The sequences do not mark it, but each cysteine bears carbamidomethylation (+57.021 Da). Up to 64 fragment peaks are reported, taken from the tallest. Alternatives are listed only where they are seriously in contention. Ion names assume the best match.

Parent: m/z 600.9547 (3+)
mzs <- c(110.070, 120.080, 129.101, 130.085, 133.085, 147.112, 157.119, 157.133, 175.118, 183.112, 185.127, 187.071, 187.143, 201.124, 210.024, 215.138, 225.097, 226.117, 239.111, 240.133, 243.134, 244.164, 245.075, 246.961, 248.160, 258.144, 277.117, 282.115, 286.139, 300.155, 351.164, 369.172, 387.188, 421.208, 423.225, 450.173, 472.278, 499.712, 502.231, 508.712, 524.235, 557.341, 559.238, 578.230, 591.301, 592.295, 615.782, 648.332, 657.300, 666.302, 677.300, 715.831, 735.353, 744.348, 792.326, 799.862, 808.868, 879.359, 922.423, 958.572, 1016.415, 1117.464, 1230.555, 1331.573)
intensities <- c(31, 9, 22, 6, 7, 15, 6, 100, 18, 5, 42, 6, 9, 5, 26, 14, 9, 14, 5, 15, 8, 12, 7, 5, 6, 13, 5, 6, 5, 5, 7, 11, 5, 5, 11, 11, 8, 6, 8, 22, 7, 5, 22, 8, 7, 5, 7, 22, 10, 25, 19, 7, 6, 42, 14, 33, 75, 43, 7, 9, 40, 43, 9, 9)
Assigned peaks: 175.118 -> y1, 450.173 -> y3, 578.230 -> y4, 677.300 -> y5, 792.326 -> y6, 879.359 -> y7, 1016.415 -> y8, 508.712 -> y8^2, 1117.464 -> y9, 559.238 -> y9^2, 1230.555 -> y10, 615.782 -> y10^2, 666.302 -> y11^2, 715.831 -> y12^2, 744.348 -> y13^2, 808.868 -> y14^2, 185.127 -> b2, 499.712 -> y8-18^2, 657.300 -> y11-18^2, 799.862 -> y14-18^2, 157.133 -> a2, 183.112 -> int. VT-18, 187.071 -> int. EG, 187.143 -> int. TL-28, 201.124 -> int. VT, 215.138 -> int. TL, 225.097 -> int. HS, 239.111 -> int. TH, 240.133 -> int. GVT-18, 243.134 -> int. LE, 258.144 -> int. GVT, 286.139 -> int. EGV, 300.155 -> int. LEG, 387.188 -> int. EGVT, 110.070 -> imm. H
Rank 1: ALEGVTLTHSDVQCDR
Conf.: 99%
PTMs: only the fixed ones; Elemental formula: C73H121N23O28S; Intensity explained: 73%; Backbone bonds with an ion: 13 of 15; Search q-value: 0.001; Organism: Methanococcus maripaludis; Order not shown by the fragments: A1-L2, C14-D15

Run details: Material from Methanococcus maripaludis was analysed. Strep-tagged bait proteins purified on Strep-Tactin resin; bait-containing fractions combined and processed (some as gel bands); LC-MS/MS on Orbitrap Fusion Lumos. The protease used was trypsin. Instrument = Orbitrap Fusion Lumos.